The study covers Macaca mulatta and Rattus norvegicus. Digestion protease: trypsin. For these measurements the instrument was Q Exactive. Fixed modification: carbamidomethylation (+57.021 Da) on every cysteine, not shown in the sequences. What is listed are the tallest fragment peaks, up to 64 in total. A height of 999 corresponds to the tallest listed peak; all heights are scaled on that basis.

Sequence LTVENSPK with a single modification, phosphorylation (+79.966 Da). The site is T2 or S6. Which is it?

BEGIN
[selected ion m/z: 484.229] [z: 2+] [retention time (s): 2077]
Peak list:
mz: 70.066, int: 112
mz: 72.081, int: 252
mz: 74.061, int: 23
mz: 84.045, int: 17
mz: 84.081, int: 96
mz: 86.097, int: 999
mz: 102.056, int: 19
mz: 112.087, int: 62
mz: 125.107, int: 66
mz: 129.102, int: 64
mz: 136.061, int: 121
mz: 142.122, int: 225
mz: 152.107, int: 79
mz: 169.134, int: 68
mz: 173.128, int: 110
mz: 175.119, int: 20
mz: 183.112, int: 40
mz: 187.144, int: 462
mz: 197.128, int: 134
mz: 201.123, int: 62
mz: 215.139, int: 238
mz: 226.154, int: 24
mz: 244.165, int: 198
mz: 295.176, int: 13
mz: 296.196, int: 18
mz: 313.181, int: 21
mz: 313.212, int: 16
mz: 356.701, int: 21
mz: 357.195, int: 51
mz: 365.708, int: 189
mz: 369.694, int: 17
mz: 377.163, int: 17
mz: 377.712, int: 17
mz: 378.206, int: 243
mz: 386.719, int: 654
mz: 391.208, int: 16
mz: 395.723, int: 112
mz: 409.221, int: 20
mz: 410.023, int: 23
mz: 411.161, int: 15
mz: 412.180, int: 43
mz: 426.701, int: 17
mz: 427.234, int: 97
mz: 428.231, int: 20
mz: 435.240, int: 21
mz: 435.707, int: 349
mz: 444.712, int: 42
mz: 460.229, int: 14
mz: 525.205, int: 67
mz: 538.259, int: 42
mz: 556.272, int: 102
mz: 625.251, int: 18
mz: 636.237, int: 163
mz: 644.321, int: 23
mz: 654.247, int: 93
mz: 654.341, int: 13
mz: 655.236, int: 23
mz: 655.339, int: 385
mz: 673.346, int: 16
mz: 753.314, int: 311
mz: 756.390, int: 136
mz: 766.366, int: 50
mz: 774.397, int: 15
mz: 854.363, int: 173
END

Fits S6, not T2: b2 at 215.139, y5 at 654.247 and y6 at 753.314. The residue carrying it is S6: LTVENS(ph)PK.

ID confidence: 0.99
Explained peaks:
* 70.066 = immonium P
* 72.081 = immonium V
* 74.061 = immonium T
* 84.045 = immonium E-H2O
* 84.081 = immonium K-NH3
* 86.097 = immonium L/I
* 102.056 = immonium E
* 129.102 = y1-H2O
* 173.128 = int. TV-CO
* 183.112 = int. TV-H2O
* 187.144 = a2
* 197.128 = b2-H2O
* 201.123 = int. TV
* 215.139 = b2
* 226.154 = y2-H2O
* 244.165 = y2
* 296.196 = b3-H2O
* 377.163 = y6²⁺
* 411.161 = y3
* 435.240 = prec-H3PO4²⁺
* 525.205 = y4
* 556.272 = y5-H3PO4
* 636.237 = y5-H2O
* 654.247 = y5
* 655.339 = y6-H3PO4
* 753.314 = y6
* 756.390 = y7-H3PO4
* 854.363 = y7